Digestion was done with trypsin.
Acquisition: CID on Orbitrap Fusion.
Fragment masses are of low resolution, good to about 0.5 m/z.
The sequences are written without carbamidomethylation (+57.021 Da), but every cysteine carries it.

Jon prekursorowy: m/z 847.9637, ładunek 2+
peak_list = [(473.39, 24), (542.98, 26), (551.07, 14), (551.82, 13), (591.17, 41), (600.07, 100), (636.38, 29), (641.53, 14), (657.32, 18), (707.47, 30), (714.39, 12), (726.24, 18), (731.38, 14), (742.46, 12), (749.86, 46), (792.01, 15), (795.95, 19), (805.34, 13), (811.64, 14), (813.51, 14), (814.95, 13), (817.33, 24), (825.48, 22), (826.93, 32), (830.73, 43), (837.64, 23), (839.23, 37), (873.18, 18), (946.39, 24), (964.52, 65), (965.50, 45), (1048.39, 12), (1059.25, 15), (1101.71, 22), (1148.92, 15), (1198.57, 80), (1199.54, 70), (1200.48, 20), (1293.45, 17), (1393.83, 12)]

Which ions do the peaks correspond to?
{"y4": 473.39, "y5": 636.38, "y8": 964.52, "y9": 1101.71, "y10": 1198.57, "y10 2+": 600.07, "y12 2+": 707.47, "b7": 731.38, "b9": 946.39, "b12": 1293.45, "b7-NH3": 714.39, "a8": 817.33, "parent-H2O 2+": 839.23, "y8 iso1": 965.50, "y10 iso1": 1199.54}

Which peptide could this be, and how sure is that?
[-17.0265]-QAVTNPHNTLYAVKR, probability 99%